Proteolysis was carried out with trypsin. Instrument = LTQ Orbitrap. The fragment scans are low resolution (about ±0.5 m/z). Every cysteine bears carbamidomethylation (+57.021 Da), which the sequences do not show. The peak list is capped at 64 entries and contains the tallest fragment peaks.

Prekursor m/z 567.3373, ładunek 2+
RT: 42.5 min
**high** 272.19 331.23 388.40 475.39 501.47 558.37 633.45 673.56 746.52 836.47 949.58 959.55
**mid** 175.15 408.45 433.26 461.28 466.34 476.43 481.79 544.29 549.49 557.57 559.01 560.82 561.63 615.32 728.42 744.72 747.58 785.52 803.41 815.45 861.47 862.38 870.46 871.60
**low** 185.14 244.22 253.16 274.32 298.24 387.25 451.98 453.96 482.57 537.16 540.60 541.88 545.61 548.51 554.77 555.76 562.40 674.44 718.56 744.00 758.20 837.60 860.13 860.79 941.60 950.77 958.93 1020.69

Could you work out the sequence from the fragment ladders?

The precursor m/z of 567.3373 at charge 2+ translates to a neutral mass of 1132.660 Da.

y ladder as read from the C-terminus, with water plus a proton (19.018) as the base:
y1 175.15: +156.13 = R
y2 274.32: +99.17 = V
y3 331.23: +56.91 = G
y4 388.40: +57.17 = G
y5 501.47: +113.07 = L/I
y7 673.56: +172.09 = a gap, perhaps A + T, or D + G
y8 836.47: +162.91 = Y
y9 949.58: +113.11 = L/I
y10 1020.69: +71.11 = A
Subtracting the last y ion from MH+: 112.98 = L/I

b series, N-terminal end first, starting from the mass of a proton (1.007):
b2 185.14: +184.13 = a gap, perhaps A + L/I, or P + S
b3 298.24: +113.10 = L/I
b4 461.28: +163.04 = Y
b5 562.40: +101.12 = T
b6 633.45: +71.05 = A
b7 746.52: +113.07 = L/I
b8 803.41: +56.89 = G
b? 959.55: +156.14 = a gap, perhaps R, or G + V
Subtracting water and the last b ion from MH+: 156.11 = R

Result: LALYTALGGVR, 1132.660 Da (calculated). Telling L from I takes more than these masses.

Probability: 99%
Ions assigned:
- 175.15: y1
- 185.14: b2
- 274.32: y2
- 298.24: b3
- 331.23: y3
- 388.40: y4
- 433.26: a4
- 461.28: b4
- 466.34: y9-H2O^2
- 475.39: y9^2
- 501.47: y5
- 544.29: b5-H2O
- 558.37: p-H2O^2
- 562.40: b5
- 615.32: b6-H2O
- 633.45: b6
- 673.56: y7
- 674.44: y7+i
- 718.56: a7
- 728.42: b7-H2O
- 746.52: b7
- 747.58: b7+i
- 785.52: b8-H2O
- 803.41: b8
- 836.47: y8
- 837.60: y8+i
- 941.60: b10-H2O
- 949.58: y9
- 950.77: y9+i
- 959.55: b10
- 1020.69: y10